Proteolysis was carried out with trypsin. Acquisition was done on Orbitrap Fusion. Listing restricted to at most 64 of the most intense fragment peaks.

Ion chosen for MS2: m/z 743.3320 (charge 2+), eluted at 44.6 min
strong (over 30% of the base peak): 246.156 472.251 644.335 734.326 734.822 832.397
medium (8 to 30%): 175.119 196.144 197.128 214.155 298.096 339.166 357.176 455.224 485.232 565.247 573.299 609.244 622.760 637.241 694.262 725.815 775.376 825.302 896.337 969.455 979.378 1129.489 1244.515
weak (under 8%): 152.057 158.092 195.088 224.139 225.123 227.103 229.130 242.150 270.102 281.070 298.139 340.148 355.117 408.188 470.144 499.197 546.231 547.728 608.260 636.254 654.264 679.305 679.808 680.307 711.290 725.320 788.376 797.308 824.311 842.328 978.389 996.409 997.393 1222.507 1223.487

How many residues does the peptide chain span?
Residues: 13.

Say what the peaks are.
| m/z | ion |
|---|---|
| 832.397 | y8 |
| 734.822 | precursor-NH3++ |
| 246.156 | y2 |
| 734.326 | precursor-H2O++ |
| 472.251 | y4 |
| 644.335 | y6 |
| 969.455 | y9 |
| 775.376 | y7 |
| 175.119 | y1 |
| 485.232 | y9++ |
| 1244.515 | y11 |
| 573.299 | y5 |
| 694.262 | b6-NH3 |
| 565.247 | y10++ |
| 1129.489 | y10 |
| 455.224 | y4-NH3 |
| 214.155 | a2 |
| 637.241 | b5-NH3 |
| 339.166 | b3-H2O |
| 825.302 | b7-NH3 |
| 622.760 | y11++ |
| 298.096 | internal C[Carbamidomethyl]H |
| 896.337 | b8-NH3 |
| 357.176 | b3 |
| 340.148 | b3-NH3 |
| 224.139 | b2-H2O |
| 225.123 | b2-NH3 |
| 1223.487 | b11-NH3 |
| 227.103 | internal PE |
| 997.393 | b9-NH3 |
| 680.307 | y12++ M+2 |
| 499.197 | b4-H2O |
| 195.088 | internal HG |
| 547.728 | b10-NH3++ |
| 242.150 | b2 |
| 229.130 | y2-NH3 |
| 158.092 | y1-NH3 |
| 1222.507 | b11-H2O |
| 679.808 | y12++ M+1 |
| 355.117 | internal C[Carbamidomethyl]HG |
| 298.139 | internal PEA |
| 711.290 | b6 |
| 654.264 | b5 |
| 270.102 | internal C[Carbamidomethyl]H-CO |
| 679.305 | y12++ |
| 408.188 | y8-NH3++ |
| 636.254 | b5-H2O |
| 824.311 | b7-H2O |
| 470.144 | internal DC[Carbamidomethyl]HG |
| 842.328 | b7 |
| 996.409 | b9-H2O |

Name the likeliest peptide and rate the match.
QLDC[Carbamidomethyl]HGMATPEAR (99%)

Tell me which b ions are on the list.
b2, b3, b5, b6 and b7.

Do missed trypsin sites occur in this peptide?
There are none.

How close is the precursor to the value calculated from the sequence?
Using the theoretical m/z of 743.3323, one obtains an error of -0.4 ppm.

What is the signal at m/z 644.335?
The peak at m/z 644.335 is y6: the last 6 residues (ATPEAR), charge 1+.